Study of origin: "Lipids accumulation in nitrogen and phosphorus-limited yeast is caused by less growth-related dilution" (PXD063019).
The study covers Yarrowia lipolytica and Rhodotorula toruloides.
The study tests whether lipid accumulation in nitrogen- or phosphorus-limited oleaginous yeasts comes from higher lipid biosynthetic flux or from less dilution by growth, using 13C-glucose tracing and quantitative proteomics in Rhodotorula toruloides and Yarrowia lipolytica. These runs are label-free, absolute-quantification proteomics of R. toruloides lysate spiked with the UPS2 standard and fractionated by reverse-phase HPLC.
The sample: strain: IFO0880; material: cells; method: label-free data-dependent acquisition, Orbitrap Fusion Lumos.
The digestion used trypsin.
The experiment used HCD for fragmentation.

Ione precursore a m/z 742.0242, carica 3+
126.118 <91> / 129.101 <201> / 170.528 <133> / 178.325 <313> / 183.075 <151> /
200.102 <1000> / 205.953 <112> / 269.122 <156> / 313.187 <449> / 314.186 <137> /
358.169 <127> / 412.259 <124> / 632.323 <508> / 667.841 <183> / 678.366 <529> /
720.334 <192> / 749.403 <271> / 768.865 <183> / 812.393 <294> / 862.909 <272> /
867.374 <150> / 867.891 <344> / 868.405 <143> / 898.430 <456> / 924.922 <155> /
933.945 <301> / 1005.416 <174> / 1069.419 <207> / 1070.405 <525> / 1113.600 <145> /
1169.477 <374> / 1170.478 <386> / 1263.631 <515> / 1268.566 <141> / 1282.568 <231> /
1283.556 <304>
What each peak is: 678.366 is y6 | 749.403 is y7 +A | 1263.631 is y13 | 632.323 is y13^2+ | 667.841 is y14^2+ +A | 768.865 is y16^2+ +SD | 812.393 is y17^2+ +S | 862.909 is y18^2+ +T | 898.430 is y19^2+ +A | 933.945 is y20^2+ +A | 358.169 is b4 | 269.122 is b3-H2O
Best match: ASQAAATSSDAPGSSSVAPATHPR
Chance of being right: 85%
PTMs: none
Mass error: -0.4 ppm
Share of listed intensity explained: 38%
Backbone bonds with an ion: 9 of 23
From protein: FGENESH: predicted gene_2.465 protein (FGENESH: predicted gene_2.465, A0A0K3CA79)
Position in protein: 2-25
Species: Rhodotorula toruloides
Residues the ladder does not order: A1-A4, S9-D10, P12-V17, P19-R24